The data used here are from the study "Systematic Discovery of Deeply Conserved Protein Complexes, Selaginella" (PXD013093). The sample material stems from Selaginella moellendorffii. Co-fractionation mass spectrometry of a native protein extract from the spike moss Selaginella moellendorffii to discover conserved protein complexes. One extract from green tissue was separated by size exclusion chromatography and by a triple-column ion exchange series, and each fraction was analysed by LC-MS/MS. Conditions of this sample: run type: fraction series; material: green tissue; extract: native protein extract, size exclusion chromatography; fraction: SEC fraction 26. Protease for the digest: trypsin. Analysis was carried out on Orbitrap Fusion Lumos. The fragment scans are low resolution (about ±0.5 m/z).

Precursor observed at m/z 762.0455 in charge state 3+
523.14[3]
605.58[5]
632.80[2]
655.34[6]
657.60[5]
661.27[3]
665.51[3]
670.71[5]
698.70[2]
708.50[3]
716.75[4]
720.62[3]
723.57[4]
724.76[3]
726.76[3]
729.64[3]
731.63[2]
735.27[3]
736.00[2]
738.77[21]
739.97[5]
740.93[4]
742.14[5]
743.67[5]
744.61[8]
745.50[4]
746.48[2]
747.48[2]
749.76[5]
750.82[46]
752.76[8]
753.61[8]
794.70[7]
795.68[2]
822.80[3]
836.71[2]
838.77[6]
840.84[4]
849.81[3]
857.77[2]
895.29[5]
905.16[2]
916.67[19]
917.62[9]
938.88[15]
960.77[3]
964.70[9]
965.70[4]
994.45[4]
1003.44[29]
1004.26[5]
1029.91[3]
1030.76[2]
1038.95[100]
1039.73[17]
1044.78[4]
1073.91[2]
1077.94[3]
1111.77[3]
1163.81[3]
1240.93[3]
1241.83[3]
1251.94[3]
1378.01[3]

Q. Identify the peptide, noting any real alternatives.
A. AHAESINLQFEKPVDEETAR, 0.99

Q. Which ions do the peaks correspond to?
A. 605.58: y5, 720.62: y6, 723.57: b7, 738.77: y19^3, 836.71: b8, 838.77: y14^2, 895.29: y15^2, 905.16: b16^2, 916.67: y8, 917.62: y8 iso1, 938.88: y16^2, 964.70: b9, 965.70: b9 iso1, 1003.44: y17^2, 1038.95: y18^2, 1044.78: y9, 1111.77: b10

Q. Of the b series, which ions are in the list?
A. b7, b8, b9, b10 and b16.